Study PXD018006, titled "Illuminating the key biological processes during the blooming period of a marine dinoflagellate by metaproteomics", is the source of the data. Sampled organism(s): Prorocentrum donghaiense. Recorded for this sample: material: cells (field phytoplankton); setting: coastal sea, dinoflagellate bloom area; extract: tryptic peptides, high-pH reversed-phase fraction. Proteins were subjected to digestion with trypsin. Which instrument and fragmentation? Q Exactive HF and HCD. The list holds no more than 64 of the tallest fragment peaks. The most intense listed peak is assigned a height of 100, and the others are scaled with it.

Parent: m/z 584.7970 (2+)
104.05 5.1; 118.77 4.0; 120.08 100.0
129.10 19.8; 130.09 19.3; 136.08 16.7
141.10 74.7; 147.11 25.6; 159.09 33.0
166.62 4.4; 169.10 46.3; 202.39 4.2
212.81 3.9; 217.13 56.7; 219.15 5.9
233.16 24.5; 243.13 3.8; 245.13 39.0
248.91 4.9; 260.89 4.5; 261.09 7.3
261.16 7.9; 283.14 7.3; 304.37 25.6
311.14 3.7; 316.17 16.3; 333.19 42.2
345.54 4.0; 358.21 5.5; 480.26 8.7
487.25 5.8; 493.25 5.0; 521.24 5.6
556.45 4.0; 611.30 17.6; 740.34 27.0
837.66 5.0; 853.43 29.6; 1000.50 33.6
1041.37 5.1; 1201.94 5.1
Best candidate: APFIEMFWK, 99%
Formula: C59H81N11O12S; Mass error: +0.6 ppm; Matched intensity: 85%; Protein match: Cupin type-2 domain-containing protein (PCOR1329_LOCUS54082, A0ABN9V377); Protein positions: 649-657; Neutral mass: 1167.579 Da; Order not shown by the fragments: A1-P2
Explained peaks: 104.05 Imm-M, 120.08 Imm-F, 129.10 y1-H2O, 130.09 y1-NH3, 141.10 a2, 147.11 y1, 159.09 Imm-W, 169.10 b2, 217.13 internal-PF-CO, 233.16 internal-FI-CO, 243.13 internal-IE, 245.13 internal-PF, 261.09 internal-EM, 261.16 internal-FI, 316.17 b3, 333.19 y2, 358.21 internal-PFI, 480.26 y3, 487.25 internal-PFIE, 521.24 internal-FIEM, 611.30 y4, 740.34 y5, 853.43 y6, 1000.50 y7